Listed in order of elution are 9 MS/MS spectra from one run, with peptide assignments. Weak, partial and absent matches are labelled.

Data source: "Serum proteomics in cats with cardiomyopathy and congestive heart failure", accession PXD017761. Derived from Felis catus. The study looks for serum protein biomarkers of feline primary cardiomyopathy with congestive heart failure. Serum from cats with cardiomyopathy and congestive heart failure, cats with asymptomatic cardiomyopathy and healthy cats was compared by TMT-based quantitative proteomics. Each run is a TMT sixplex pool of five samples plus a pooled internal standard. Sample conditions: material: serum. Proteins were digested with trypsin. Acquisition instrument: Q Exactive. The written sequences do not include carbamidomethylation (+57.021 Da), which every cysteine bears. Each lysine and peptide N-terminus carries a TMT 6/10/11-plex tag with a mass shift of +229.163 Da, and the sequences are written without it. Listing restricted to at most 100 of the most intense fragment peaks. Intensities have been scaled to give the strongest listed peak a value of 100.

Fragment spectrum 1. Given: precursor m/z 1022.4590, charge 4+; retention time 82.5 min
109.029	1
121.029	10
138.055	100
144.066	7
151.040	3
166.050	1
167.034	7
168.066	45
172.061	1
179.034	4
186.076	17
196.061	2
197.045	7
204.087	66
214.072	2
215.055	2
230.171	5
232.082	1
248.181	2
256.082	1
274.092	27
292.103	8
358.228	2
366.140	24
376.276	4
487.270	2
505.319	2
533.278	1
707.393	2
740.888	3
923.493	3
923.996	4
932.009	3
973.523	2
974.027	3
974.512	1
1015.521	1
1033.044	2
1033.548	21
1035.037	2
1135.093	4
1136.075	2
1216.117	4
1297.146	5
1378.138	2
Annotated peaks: {"oxonium HexNAc fragment": 138.06, "oxonium HexNAc fragment": 144.07, "oxonium HexNAc-2H2O": 168.07, "oxonium HexNAc-H2O": 186.08, "oxonium HexNAc": 204.09, "cleaved tag": 230.17, "b1": 358.23, "oxonium HexHexNAc": 366.14, "y1": 376.28, "b2": 487.27, "y2": 505.32, "y4": 707.39, "Y0 2+": 932.01, "Y1 2+": 1033.55, "Y2 2+": 1135.09, "Y3 2+": 1216.12, "Y4 2+": 1297.15}
Best match: QELNNSLQMAEK with an N-glycan of about 2223 Da, composition not settled, taking the precursor as the M+1 isotope peak (90%)
Neutral mass: 4085.807 Da

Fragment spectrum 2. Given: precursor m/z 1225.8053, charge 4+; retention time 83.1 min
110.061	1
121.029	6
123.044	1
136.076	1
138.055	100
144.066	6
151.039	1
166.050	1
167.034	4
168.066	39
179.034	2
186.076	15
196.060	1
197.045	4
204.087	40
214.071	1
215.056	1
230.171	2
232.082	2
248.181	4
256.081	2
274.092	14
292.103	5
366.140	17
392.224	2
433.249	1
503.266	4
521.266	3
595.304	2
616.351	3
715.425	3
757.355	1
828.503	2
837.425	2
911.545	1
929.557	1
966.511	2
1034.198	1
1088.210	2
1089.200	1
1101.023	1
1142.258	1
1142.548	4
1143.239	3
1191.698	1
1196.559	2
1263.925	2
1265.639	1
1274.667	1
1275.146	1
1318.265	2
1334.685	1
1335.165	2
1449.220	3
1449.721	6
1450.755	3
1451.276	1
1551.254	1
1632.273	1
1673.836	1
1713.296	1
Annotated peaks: no ion series assigned
Best match: no confident match
Neutral mass: 4899.192 Da

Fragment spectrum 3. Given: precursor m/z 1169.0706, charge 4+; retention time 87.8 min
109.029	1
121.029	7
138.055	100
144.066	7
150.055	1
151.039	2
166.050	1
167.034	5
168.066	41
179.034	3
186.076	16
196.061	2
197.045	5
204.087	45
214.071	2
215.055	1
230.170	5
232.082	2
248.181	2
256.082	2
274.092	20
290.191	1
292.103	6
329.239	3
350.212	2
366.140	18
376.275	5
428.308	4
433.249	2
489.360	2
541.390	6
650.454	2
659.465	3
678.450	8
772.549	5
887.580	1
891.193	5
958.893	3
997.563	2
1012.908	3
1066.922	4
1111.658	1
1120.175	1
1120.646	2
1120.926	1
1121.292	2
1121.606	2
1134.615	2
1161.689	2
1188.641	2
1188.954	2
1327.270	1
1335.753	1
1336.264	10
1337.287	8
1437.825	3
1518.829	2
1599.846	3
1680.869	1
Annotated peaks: no ion series assigned
Best match: no reliable match
Neutral mass: 4672.253 Da

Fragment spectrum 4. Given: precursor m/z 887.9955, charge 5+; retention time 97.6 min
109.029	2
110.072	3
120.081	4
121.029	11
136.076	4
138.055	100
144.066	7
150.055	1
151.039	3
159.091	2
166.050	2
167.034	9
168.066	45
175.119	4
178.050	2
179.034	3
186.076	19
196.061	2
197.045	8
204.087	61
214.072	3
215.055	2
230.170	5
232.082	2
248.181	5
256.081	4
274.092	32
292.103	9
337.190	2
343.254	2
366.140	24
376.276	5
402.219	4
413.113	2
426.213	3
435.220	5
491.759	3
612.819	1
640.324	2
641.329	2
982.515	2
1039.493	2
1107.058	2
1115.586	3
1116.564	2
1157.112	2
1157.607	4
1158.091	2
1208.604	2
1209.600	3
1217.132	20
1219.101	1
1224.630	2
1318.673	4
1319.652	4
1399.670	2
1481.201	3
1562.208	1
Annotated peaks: {"Imm-H": 110.07, "Imm-F": 120.08, "oxonium HexNAc fragment": 138.06, "oxonium HexNAc fragment": 144.07, "oxonium HexNAc-2H2O": 168.07, "y1": 175.12, "oxonium HexNAc-H2O": 186.08, "oxonium HexNAc": 204.09, "cleaved tag": 230.17, "oxonium NeuAc-H2O": 274.09, "oxonium NeuAc": 292.10, "oxonium HexHexNAc": 366.14, "b2": 402.22, "b6-H2O 2+": 426.21, "b6 2+": 435.22, "b7 2+": 491.76, "b9 2+": 612.82, "b4": 640.32, "b10 2+": 641.33, "b7": 982.52, "Y0 2+": 1115.59, "Y1 2+": 1217.13, "b9": 1224.63, "Y2 2+": 1318.67, "Y3 2+": 1399.67}
Best match: GDTHTQILEGLGFN[Glycan:HexNAc4Hex5NeuAc2]LTER picked at isotope +1 (90%)
Neutral mass: 4434.941 Da (M+1 peak)
Residues whose order the peaks leave open: G1-D2, T3-H4, T5-Q6, L8-E9, L11-E17

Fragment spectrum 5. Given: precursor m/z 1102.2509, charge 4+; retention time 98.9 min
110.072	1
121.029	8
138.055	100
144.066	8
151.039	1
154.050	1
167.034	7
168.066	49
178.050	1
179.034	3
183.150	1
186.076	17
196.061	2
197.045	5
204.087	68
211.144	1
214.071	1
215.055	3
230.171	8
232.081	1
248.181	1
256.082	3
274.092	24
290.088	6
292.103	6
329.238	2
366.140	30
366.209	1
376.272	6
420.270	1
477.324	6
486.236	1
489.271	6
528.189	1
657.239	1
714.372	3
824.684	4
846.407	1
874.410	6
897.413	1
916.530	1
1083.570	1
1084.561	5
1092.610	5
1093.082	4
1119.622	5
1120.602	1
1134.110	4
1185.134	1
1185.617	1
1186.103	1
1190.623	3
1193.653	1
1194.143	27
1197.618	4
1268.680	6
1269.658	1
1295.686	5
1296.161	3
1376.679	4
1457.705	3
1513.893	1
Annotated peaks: {"oxonium HexNAc fragment": 138.06, "oxonium HexNAc fragment": 144.07, "oxonium HexNAc-2H2O": 168.07, "internal PL-CO": 183.15, "oxonium HexNAc-H2O": 186.08, "oxonium HexNAc": 204.09, "internal PL": 211.14, "cleaved tag": 230.17, "oxonium NeuAc-H2O": 274.09, "oxonium NeuAc": 292.10, "b1": 329.24, "oxonium HexHexNAc": 366.14, "y1": 376.27, "y2": 477.32, "b2": 489.27, "oxonium Hex2HexNAc": 528.19, "oxonium HexHexNAcNeuAc": 657.24, "b4": 714.37, "b5": 874.41, "y6": 916.53, "b7": 1084.56, "Y0 2+": 1092.61, "Y1 2+": 1194.14, "b8": 1197.62, "b9": 1268.68, "Y2 2+": 1295.69, "Y3 2+": 1376.68, "Y4 2+": 1457.71}
Best match: VCPQCPLLAPLNDTK with an N-glycan of about 2222 Da, composition not settled (90%)
Neutral mass: 4404.974 Da

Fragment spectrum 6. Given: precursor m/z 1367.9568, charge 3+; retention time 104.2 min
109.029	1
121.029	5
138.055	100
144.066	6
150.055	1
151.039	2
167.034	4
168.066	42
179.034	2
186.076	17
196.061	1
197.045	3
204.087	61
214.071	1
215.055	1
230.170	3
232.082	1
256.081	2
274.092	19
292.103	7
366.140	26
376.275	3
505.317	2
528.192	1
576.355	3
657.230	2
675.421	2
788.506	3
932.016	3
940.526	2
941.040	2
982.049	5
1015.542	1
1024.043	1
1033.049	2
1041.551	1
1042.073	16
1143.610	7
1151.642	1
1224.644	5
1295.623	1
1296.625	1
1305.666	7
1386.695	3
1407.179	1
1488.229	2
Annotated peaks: {"oxonium HexNAc fragment": 138.06, "oxonium HexNAc fragment": 144.07, "oxonium HexNAc-2H2O": 168.07, "oxonium HexNAc-H2O": 186.08, "oxonium HexNAc": 204.09, "cleaved tag": 230.17, "oxonium NeuAc-H2O": 274.09, "oxonium NeuAc": 292.10, "oxonium HexHexNAc": 366.14, "y1": 376.28, "y2": 505.32, "oxonium Hex2HexNAc": 528.19, "y3": 576.36, "oxonium HexHexNAcNeuAc": 657.23, "y4": 675.42, "y5": 788.51, "Y0 2+": 940.53, "Y1 2+": 1042.07, "Y2 2+": 1143.61, "y8": 1151.64, "Y3 2+": 1224.64, "Y4 2+": 1305.67, "Y5 2+": 1386.70}
Best match: GNQSLFTDLVAEK carrying about 2222 Da of N-glycan of unsettled composition (90%)
Neutral mass: 4100.849 Da

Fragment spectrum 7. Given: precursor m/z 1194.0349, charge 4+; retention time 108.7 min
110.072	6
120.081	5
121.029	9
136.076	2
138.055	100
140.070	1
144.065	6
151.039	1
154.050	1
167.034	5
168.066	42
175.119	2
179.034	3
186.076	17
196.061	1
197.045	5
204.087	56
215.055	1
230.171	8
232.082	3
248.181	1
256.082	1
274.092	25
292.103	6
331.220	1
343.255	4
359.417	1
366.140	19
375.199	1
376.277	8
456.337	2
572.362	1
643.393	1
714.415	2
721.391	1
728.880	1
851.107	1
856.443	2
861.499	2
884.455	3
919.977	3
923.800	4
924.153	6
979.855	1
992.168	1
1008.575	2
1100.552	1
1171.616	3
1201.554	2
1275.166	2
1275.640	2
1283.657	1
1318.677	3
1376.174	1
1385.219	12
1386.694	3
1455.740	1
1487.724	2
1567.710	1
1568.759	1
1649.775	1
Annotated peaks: {"Imm-H": 110.07, "Imm-F": 120.08, "Imm-Y": 136.08, "oxonium HexNAc fragment": 138.06, "oxonium HexNAc fragment": 144.07, "oxonium HexNAc-2H2O": 168.07, "oxonium HexNAc-H2O": 186.08, "oxonium HexNAc": 204.09, "cleaved tag": 230.17, "oxonium NeuAc-H2O": 274.09, "oxonium NeuAc": 292.10, "b1": 331.22, "oxonium HexHexNAc": 366.14, "y1": 376.28, "b3": 572.36, "b4": 643.39, "y4": 721.39, "b6": 861.50, "y5": 884.46, "Y1 3+": 923.80, "b7": 1008.58, "b8": 1171.62, "Y0 2+": 1283.66, "Y1 2+": 1385.22, "b10": 1455.74}
Best match: TIQAAFFYFHIN[Glycan:HexNAc4Hex5NeuAc2]YTEDK picked at isotope +2 (90%)
Neutral mass: 4772.110 Da (M+2 peak)
Residues whose order the peaks leave open: I2-Q3, A5-F6, F9-H10, I11-N12, T14-D16

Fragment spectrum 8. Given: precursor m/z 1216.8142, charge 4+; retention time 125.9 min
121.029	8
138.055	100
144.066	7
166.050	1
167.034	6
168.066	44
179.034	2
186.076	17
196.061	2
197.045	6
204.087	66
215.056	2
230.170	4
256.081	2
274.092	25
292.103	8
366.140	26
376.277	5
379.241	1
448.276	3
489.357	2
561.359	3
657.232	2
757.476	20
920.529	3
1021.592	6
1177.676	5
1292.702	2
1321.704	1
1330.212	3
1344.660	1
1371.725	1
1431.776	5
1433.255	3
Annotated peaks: no ion series assigned
Best match: no reliable match
Neutral mass: 4863.228 Da

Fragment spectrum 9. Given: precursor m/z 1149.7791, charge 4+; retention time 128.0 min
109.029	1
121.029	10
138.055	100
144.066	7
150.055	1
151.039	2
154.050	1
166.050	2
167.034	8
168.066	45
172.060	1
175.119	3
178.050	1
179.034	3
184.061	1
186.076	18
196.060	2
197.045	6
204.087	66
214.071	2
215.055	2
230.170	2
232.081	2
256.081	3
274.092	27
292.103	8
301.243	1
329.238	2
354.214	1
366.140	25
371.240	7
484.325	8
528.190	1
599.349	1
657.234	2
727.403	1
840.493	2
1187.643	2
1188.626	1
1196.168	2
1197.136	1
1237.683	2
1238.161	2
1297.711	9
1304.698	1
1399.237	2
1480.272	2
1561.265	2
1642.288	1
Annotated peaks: {"oxonium HexNAc fragment": 138.06, "oxonium HexNAc fragment": 144.07, "oxonium HexNAc-2H2O": 168.07, "y1": 175.12, "oxonium HexNAc-H2O": 186.08, "oxonium HexNAc": 204.09, "cleaved tag": 230.17, "oxonium NeuAc-H2O": 274.09, "oxonium NeuAc": 292.10, "a1": 301.24, "b1": 329.24, "y3-NH3": 354.21, "oxonium HexHexNAc": 366.14, "y3": 371.24, "y4": 484.33, "oxonium Hex2HexNAc": 528.19, "y5": 599.35, "oxonium HexHexNAcNeuAc": 657.23, "y6": 727.40, "y7": 840.49, "Y0 2+": 1196.17, "Y1 2+": 1297.71, "y11": 1304.70, "Y2 2+": 1399.24, "Y3 2+": 1480.27}
Best match: VTN[Glycan:HexNAc4Hex5NeuAc2]ETLSLSFMVLQDIPVR (90%)
Neutral mass: 4595.087 Da
Residues whose order the peaks leave open: T2-L8, S9-V12, P17-V18